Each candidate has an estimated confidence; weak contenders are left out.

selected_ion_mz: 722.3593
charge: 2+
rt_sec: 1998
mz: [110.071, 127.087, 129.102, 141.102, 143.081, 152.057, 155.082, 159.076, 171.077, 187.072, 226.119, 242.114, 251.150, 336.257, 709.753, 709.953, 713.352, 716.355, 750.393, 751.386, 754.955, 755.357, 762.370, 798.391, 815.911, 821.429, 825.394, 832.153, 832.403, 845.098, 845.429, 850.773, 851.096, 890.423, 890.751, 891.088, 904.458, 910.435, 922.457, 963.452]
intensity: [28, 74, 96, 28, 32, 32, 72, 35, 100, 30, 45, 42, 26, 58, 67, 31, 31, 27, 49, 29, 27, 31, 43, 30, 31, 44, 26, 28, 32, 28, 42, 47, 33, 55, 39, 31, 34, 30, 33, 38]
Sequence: LHTAANAAATATETT
Confidence in the match: 90%
PTMs: none
Elemental formula: C59H98N18O24
Theoretical neutral mass: 1442.7001 Da
Precursor error: +2.7 ppm
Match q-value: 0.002
Protein match: Large ribosomal subunit protein mL65 (MRPS30, Q9NP92)
Organism: Homo sapiens
Precursor neutral mass: 1442.704 Da
Annotation:
immonium H	110.071
b2	251.150
parent-H2O²⁺	713.352
b8	750.393
b9	821.429
b10-H2O	904.458
b10	922.457

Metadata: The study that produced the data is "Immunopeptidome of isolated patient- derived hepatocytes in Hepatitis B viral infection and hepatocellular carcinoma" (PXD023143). The sample was taken from Homo sapiens. Experimental condition: extract: HLA-I bound peptides (immunoprecipitation). No protease was used to prepare these peptides. Fragment spectra were generated by HCD and measured on Orbitrap Fusion Lumos.